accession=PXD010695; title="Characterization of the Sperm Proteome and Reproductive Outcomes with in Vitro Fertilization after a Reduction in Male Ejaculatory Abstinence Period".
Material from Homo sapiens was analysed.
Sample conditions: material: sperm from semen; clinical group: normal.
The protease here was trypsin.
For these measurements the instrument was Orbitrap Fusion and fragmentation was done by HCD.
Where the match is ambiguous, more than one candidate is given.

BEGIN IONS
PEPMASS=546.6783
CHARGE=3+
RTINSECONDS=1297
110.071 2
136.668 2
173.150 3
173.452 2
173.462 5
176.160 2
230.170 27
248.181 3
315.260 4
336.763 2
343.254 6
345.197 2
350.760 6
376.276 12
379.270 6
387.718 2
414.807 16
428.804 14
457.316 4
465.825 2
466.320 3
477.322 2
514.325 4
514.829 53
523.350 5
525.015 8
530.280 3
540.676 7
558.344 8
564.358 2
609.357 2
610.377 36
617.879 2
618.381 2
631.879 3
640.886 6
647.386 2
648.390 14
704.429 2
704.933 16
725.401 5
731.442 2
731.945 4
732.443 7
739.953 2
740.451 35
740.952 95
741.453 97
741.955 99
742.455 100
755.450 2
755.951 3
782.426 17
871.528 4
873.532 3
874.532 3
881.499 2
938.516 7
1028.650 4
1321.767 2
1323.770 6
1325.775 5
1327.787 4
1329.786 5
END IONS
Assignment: [TMT6plex]-LK[TMT6plex]GVGDSFK[TMT6plex] (prob. 99%)
Modified residues: a TMT 6/10/11-plex tag on the N-terminus, a TMT 6/10/11-plex tag on K2 and a TMT 6/10/11-plex tag on K9
Formula: C67[13C]12H131N14[15N]3O19
Matched intensity: 30%
From protein: Hypoxia up-regulated protein 1 (HYOU1, Q9Y4L1)
Organism: Homo sapiens
Precursor neutral mass: 1637.013 Da
Residues the ladder does not order: none
Fragment assignments:
230.170,cleaved tag
315.260,a1
343.254,b1
350.760,b2^2+
376.276,y1
379.270,b3^2+
428.804,b4^2+
457.316,b5^2+
514.829,b6^2+
523.350,y2
540.676,p-H2O^3+
558.344,b7^2+
610.377,y3
631.879,b8^2+
648.390,y8^2+
725.401,y4
782.426,y5
881.499,y6
938.516,y7
1028.650,b6